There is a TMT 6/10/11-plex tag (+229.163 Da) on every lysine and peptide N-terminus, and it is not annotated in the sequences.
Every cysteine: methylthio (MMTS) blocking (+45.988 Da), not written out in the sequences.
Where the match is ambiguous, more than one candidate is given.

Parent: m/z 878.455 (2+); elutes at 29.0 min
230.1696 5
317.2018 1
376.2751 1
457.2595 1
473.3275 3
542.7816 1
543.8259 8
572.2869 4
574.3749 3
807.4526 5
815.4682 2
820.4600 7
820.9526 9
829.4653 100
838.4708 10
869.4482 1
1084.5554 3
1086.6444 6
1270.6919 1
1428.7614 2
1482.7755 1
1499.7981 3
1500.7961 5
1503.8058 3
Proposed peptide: SAS[+79.9663]DAGIRDTPK [98%]
PTMs: phosphorylation on S3
Formula: C65[13C]8H125N18[15N]2O27P
Matched intensity: 76%
Backbone bonds with an ion: 5 of 11
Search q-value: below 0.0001
Protein's organism: Mus musculus
Peak assignments: y1 at 376.2751, y2 at 473.3275, y3 at 574.3749, y8 at 1086.6444, y8 2+ at 543.8259, b1 at 317.2018, y10-H3PO4 at 1270.6919, b3-H3PO4 at 457.2595, b4-H3PO4 at 572.2869, b9-H3PO4 at 1084.5554, b9-H3PO4 2+ at 542.7816, parent-H3PO4 2+ at 829.4653, parent-H2O 2+ at 869.4482, intact tag at 230.1696

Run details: Organism of origin: Mus musculus. Protease for the digest: trypsin. Source instrument: Orbitrap Fusion Lumos.